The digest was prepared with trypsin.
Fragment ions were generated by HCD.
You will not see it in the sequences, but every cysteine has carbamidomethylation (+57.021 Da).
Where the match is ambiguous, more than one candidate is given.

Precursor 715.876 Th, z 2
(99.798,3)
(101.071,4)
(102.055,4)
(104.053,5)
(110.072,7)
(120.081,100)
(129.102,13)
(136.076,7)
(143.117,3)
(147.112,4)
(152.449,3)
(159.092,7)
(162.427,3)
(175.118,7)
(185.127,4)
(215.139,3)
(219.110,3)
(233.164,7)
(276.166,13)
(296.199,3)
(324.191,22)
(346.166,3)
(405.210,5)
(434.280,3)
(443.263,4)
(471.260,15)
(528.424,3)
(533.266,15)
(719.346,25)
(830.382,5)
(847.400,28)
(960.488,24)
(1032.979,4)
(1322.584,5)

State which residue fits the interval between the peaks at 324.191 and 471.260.
The observed gap, 147.069, agrees with the residue mass of phenylalanine (F), 147.068.

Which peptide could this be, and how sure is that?
#1 (-17.03)-QVLFLQWQETR: very high

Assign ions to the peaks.
- Q immonium, 101.071
- E immonium, 102.055
- F immonium, 120.081
- W immonium, 159.092
- y1, 175.118
- y2, 276.166
- a3, 296.199
- b3, 324.191
- y3, 405.210
- a4, 443.263
- b4, 471.260
- y4, 533.266
- y5, 719.346
- y6-NH3, 830.382
- y6, 847.400
- y7, 960.488

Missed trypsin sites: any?
No, none.

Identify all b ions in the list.
b3 and b4.

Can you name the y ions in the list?
y1, y2, y3, y4, y5, y6 and y7.